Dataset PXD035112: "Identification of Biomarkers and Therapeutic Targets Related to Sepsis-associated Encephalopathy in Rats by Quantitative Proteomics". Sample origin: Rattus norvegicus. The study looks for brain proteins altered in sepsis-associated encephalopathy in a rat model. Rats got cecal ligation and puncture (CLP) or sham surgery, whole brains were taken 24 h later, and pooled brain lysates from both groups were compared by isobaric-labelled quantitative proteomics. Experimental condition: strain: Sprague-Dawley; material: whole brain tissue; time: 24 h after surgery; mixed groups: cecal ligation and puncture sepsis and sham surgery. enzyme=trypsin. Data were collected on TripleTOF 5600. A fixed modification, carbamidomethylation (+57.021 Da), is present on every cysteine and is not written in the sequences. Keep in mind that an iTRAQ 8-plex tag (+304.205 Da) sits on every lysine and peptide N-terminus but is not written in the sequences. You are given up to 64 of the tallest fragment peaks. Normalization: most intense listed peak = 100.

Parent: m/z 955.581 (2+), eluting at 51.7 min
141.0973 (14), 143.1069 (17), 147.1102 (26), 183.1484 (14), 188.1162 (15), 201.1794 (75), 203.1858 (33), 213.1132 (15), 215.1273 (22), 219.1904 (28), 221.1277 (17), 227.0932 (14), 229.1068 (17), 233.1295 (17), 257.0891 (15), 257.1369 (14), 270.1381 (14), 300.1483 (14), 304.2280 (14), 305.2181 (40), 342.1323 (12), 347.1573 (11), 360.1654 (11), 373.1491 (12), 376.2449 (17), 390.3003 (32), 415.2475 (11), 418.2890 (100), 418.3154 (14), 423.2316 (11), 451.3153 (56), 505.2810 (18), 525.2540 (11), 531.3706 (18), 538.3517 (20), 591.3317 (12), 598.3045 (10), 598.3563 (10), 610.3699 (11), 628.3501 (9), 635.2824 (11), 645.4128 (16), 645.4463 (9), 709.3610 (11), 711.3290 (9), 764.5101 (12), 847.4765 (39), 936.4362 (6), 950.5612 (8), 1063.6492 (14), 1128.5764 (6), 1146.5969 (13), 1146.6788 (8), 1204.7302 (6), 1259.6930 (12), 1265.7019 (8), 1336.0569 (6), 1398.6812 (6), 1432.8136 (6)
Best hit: LLNSDLGELISK
Confidence in the match: near certain, 99%
Modifications: only the fixed ones | Elemental formula: C71[13C]14H148N20[15N]2O26 | Bonds covered: 8 of 11 | Source protein: Focal adhesion kinase 1 (Ptk2, O35346) | Location: 992-1003 | Precursor neutral mass: 1909.147 Da | Residues whose order the peaks leave open: S4-D5, G7-E8, I10-S11
What each peak is:
mz,ion
451.3153,y1
764.5101,y4
950.5612,y6
1063.6492,y7
1265.7019,y9
418.2890,b1
531.3706,b2
645.4128,b3
847.4765,b5
1146.5969,b8
1259.6930,b9
390.3003,a1
300.1483,LGE internal